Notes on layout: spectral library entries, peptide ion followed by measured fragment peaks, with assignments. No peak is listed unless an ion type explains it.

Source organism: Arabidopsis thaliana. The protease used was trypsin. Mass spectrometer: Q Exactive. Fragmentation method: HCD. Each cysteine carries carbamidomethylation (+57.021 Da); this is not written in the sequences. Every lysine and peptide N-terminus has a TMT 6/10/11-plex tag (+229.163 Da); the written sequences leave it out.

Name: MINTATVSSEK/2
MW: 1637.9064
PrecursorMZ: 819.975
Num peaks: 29
230.175 999 cleaved tag
333.222 223 a1
361.217 554 b1
376.284 312 y1
446.307 58 a2
474.303 230 b2
505.329 126 y2
588.350 208 b3
592.358 131 y3
661.402 88 y4-H2O
679.393 292 y4
689.405 155 b4
732.444 49 a5
742.427 57 b5-H2O
760.433 155 b5
778.462 117 y5
810.963 98 precursor-H2O++
811.463 123 precursor-NH3++
843.482 52 b6-H2O
861.488 225 b6
879.511 162 y6
942.556 67 b7-H2O
950.561 125 y7
960.568 76 b7
1047.585 65 b8
1051.605 88 y8
1165.650 164 y9
1263.659 42 b10
1278.753 85 y10
Probability: 99%

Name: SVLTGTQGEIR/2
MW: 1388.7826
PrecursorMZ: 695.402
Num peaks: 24
112.087 97 immonium R-NH3
158.093 140 y1-NH3
175.120 621 y1
215.140 68 int LT
230.171 999 cleaved tag
271.177 122 y2-NH3
288.204 714 y2
317.203 478 b1
388.281 82 a2
416.273 333 b2
474.266 78 y4
529.359 230 b3
630.405 224 b4
686.395 230 precursor-H2O++
687.419 234 b5
760.404 219 y7
770.476 99 b6-H2O
788.481 177 b6
861.440 286 y8
973.560 121 b8
974.528 332 y9
975.547 112 y9 M+1
1073.596 191 y10
1102.597 248 b9
Probability: 90%

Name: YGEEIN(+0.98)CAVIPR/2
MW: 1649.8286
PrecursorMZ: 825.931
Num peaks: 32
112.088 52 immonium R-NH3
136.078 55 immonium Y
175.121 165 y1
230.173 630 cleaved tag
255.148 259 y2-NH3
272.176 291 y2
331.149 117 int CAV
347.106 48 int N(+0.98)CA
365.243 135 a1
368.235 44 y3-NH3
385.261 39 y3
393.239 185 b1
450.261 97 b2
484.332 40 y4
551.309 67 a3
555.370 56 y5
579.306 192 b3
680.356 58 a4
708.349 379 b4
715.402 999 y6
793.441 75 a5
813.409 81 y7-NH3
816.931 46 precursor-H2O++
821.433 236 b5
830.428 239 y7
936.464 411 b6
943.515 85 y8
1072.559 71 y9
1096.493 88 b7
1167.533 186 b8
1266.611 137 b9
1379.688 66 b10
Probability: 99%

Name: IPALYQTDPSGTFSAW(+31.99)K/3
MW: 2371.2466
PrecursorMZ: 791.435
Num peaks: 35
120.082 361 immonium F
136.077 871 immonium Y
141.104 59 int PA-CO
157.099 95 int PS-CO
159.094 295 immonium W
169.099 79 int PA
185.094 167 int PS
213.090 67 int DP
224.105 71 int PSG-H2O
230.173 950 cleaved tag
242.116 80 int PSG
282.184 91 int PAL
292.132 147 int YQ
315.263 246 a1
343.168 64 int PSGT
343.259 644 b1
376.281 428 y1
511.350 365 b3
577.327 169 y2-NH3
594.353 280 y2
596.440 121 a4
612.324 52 y9-H2O++
624.436 999 b4
665.392 255 y3
752.423 583 y4
759.504 58 a5
787.503 390 b5
899.496 207 y5
900.488 155 y5 M+1
915.563 94 b6
1000.545 111 y6
1057.565 133 y7
1131.642 234 b8
1144.598 112 y8
1241.656 241 y9
Probability: 90%

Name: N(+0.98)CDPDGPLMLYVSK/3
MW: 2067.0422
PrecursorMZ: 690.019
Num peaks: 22
136.075 582 immonium Y
183.148 508 int PL-CO
211.143 151 int PL
217.136 113 int LM-CO
230.169 942 cleaved tag
235.145 112 int YV-CO
245.131 93 int LM
249.157 75 int LY-CO
263.139 85 int YV
270.108 125 int PDG
277.153 58 int LY
345.196 248 b1
376.274 616 y1
463.305 999 y2
505.222 77 b2
562.373 659 y3
618.334 95 int PLMLY
620.251 658 b3
725.435 489 y4
832.331 263 b5
838.520 189 y5
889.354 829 b6
Probability: 99%

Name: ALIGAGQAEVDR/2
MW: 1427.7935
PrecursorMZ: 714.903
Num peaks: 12
175.118 716 y1
230.169 999 cleaved tag
273.212 189 a1
301.206 328 b1
414.292 599 b2
527.375 162 b3
655.428 191 b5
902.440 358 y9
1015.517 349 y10
1040.571 188 b9
1128.617 223 y11
1254.654 213 b11
Probability: 99%